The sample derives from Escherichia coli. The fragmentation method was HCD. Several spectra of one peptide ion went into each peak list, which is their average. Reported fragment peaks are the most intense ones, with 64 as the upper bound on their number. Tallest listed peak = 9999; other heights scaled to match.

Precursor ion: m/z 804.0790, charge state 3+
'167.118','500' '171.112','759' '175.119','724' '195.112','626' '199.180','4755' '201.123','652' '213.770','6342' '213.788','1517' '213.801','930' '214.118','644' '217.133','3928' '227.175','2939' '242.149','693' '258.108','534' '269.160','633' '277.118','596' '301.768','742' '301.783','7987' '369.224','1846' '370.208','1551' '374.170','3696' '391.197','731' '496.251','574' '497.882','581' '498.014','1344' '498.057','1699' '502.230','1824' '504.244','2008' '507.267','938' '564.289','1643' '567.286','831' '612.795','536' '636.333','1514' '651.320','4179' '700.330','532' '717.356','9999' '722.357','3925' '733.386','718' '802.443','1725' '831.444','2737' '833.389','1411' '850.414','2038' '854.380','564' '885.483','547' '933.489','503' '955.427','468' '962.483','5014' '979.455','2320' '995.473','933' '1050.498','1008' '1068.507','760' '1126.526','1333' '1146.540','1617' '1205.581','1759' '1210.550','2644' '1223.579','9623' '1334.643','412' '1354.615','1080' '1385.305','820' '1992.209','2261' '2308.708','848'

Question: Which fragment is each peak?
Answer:
m/z 269.160: y2 +IH
m/z 370.208: y3 +T
m/z 507.267: y4 +H
m/z 564.289: y5 +G
m/z 651.320: y6 +S
m/z 722.357: y7 +A
m/z 850.414: y8 +Q
m/z 979.455: y9 +E
m/z 1126.526: y10 +F
m/z 1223.579: y11 +P
m/z 1354.615: y12 +M
m/z 995.473: y18^2+
m/z 227.175: b2 +IL
m/z 833.389: y8-NH3
m/z 199.180: a2
m/z 374.170: PFE internal
m/z 502.230: PFEQ internal
m/z 504.244: PPPPD internal
m/z 636.333: PPDVNI internal

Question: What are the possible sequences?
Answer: ILPPPPDVNIMPFEQASGHTIH (99%)

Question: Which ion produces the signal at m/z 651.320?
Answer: The signal at m/z 651.320 corresponds to y6, namely the last 6 residues (SGHTIH), charge 1+.

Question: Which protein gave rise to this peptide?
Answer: Cardiolipin synthase A (clsA, P0A6H8), residues 288 to 309.

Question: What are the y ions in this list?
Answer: y2, y3, y4, y5, y6, y7, y8, y9, y10, y11, y12 and y18.

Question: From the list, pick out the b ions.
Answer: b2.